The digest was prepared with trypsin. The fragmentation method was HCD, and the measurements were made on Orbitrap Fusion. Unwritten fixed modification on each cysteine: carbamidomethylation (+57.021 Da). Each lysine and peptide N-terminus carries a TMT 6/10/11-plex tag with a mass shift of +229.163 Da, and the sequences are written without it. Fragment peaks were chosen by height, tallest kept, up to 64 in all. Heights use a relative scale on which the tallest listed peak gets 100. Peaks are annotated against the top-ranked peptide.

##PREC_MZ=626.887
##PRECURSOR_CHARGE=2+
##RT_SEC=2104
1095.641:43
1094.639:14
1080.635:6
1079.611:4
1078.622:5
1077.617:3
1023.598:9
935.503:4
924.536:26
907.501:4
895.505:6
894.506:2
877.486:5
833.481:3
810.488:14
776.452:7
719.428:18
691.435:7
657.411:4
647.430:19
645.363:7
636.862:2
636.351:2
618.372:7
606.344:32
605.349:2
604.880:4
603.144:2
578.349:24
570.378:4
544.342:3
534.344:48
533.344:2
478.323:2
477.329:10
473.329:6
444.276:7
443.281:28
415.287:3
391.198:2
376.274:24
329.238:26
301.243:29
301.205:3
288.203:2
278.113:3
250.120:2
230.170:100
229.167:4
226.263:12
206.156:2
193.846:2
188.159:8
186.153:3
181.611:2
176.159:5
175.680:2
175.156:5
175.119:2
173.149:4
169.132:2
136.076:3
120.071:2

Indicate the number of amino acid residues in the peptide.
Number of residues: 7.

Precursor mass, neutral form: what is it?
The calculation (m/z − 1.00728) × 2 returns 1251.759 Da.

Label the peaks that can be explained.
ion	m/z
whole tag	230.170
y3	534.344
b3	606.344
a1	301.243
b2	443.281
b1	329.238
y6	924.536
a3	578.349
y1	376.274
y4	647.430
b4	719.428
y5	810.488
y2	477.329
a4	691.435
b5	776.452
prec-NH3^2+	618.372
b6	877.486
y6-NH3	907.501
a2	415.287
internal NY	278.113
immonium Y	136.076
internal NY-CO	250.120
internal NYI	391.198

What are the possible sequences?
VNYIGTK, 99%

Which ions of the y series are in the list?
y1, y2, y3, y4, y5 and y6.